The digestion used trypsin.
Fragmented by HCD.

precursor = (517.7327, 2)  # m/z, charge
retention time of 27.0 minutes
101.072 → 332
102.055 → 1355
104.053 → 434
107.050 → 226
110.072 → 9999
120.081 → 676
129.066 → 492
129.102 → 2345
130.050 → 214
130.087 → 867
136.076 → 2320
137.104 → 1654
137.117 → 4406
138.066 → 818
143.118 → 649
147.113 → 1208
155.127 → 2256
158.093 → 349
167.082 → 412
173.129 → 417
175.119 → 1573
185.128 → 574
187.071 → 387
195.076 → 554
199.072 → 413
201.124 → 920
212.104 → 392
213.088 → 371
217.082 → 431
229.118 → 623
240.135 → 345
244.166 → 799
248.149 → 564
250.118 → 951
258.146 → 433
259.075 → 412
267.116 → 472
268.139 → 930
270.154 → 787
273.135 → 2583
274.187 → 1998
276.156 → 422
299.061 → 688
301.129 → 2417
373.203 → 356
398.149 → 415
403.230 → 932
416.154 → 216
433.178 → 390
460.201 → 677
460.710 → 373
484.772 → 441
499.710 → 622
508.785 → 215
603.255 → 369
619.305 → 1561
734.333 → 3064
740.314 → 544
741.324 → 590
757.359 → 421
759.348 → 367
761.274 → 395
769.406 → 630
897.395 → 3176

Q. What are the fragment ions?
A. 102.06 (E immonium), 110.07 (H immonium), 136.08 (Y immonium), 158.09 (y1-NH3+), 175.12 (y1+), 199.07 (internal DT-H2O), 201.12 (internal EV-CO), 217.08 (internal DT), 229.12 (internal EV), 273.14 (a2+), 274.19 (y2+), 301.13 (b2+), 398.15 (b3-H2O+), 403.23 (y3+), 416.15 (b3+), 619.31 (y5+), 734.33 (y6+), 761.27 (b6+), 897.40 (y7+)

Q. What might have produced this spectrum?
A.
1) HYDTDEVR (confidence 99%)